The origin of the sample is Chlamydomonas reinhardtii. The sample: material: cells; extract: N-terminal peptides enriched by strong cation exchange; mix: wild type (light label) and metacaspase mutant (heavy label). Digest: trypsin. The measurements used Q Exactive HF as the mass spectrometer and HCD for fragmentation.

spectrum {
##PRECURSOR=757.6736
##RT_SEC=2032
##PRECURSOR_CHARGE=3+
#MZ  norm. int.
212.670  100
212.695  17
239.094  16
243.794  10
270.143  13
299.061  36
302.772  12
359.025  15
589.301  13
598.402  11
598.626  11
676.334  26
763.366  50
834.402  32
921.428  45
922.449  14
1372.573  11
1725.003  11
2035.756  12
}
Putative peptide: STVDASNSASNSASASASSSAQQR
Match confidence: 60%
Precursor neutral mass: 2269.999 Da
Interpreted peaks: 763.366 is y(7), 921.428 is y(9), 834.402 is y(8), 676.334 is y(6), 589.301 is y(5), 270.143 is b(3)-H2O